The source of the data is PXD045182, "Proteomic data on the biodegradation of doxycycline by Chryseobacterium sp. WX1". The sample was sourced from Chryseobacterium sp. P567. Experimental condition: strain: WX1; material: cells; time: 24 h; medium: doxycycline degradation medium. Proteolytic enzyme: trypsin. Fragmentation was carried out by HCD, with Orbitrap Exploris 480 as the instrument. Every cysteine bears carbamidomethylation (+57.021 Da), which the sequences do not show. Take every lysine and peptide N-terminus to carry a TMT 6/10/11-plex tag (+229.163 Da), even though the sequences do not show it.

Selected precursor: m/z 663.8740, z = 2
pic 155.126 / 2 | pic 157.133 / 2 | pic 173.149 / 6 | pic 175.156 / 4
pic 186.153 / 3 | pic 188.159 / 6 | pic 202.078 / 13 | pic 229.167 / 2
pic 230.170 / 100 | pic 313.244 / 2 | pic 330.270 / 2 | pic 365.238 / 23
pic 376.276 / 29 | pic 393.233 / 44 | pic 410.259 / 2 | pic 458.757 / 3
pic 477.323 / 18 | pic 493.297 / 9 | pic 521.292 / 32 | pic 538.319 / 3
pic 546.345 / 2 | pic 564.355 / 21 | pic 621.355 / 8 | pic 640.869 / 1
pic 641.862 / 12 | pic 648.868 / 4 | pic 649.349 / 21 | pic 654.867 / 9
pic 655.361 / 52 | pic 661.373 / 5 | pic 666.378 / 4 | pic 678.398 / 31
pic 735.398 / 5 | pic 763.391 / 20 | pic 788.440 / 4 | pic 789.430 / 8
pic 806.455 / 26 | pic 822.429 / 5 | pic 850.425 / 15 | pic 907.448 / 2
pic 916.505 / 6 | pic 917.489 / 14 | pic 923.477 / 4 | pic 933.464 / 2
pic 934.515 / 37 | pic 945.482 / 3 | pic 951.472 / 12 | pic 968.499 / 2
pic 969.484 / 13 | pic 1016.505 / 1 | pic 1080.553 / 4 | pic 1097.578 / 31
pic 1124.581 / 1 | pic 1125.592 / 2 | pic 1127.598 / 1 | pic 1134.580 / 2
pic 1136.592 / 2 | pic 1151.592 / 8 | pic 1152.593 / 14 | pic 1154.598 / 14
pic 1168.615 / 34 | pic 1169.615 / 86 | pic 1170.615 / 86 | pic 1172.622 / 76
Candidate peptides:
1) YQQNSTK	almost certain, 99%
PTMs: only the fixed ones | Chemical formula: C52[13C]8H97N13[15N]2O18 | Precursor error: -0.8 ppm | Backbone bonds with an ion: 6 of 6 | Order not shown by the fragments: none
Ion assignments:
tag ion	230.170
a1	365.238
y1	376.276
b1	393.233
y6-18(2+)	458.757
y2	477.323
a2	493.297
b2	521.292
y3-18	546.345
y3	564.355
a3	621.355
b3	649.349
precursor-18(2+)	654.867
precursor-17(2+)	655.361
y4-17	661.373
y4	678.398
a4	735.398
b4	763.391
y5-18	788.440
y5-17	789.430
y5	806.455
a5	822.429
b5	850.425
y6-18	916.505
y6-17	917.489
a6	923.477
b6-18	933.464
y6	934.515
b6	951.472